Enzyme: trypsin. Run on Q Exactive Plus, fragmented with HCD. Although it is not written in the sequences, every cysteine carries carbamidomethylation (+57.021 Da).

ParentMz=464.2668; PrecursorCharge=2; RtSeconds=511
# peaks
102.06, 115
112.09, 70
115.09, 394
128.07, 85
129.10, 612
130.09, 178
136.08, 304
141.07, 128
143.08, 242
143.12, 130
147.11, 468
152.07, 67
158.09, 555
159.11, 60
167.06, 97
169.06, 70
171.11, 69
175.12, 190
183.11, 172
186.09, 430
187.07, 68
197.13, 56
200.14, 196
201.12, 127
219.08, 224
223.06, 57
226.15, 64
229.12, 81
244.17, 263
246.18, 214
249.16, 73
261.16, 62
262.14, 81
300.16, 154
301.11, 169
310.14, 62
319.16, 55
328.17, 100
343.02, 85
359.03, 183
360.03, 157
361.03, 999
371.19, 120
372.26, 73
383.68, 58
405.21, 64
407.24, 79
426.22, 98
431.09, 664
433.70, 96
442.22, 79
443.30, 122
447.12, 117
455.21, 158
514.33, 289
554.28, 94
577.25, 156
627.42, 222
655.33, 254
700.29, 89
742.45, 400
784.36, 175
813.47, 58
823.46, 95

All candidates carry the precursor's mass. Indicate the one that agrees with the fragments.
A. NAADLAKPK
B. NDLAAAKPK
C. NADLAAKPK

C fits best. Matches (b and y ions) = 8 for A, 7 for B and 11 for C.

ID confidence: 99%
Peak annotations: y1 = 147.11, y2 = 244.17, y3 = 372.26, y4 = 443.30, y5 = 514.33, y6 = 627.42, y7 = 742.45, y8 = 813.47, y8++ = 407.24, b2 = 186.09, b3 = 301.11, y1-H2O = 129.10, y1-NH3 = 130.09, y2-H2O = 226.15, y5-NH3++ = 249.16, b2-NH3 = 169.06, a2 = 158.09, int(ADL) = 300.16, int(ADLA) = 371.19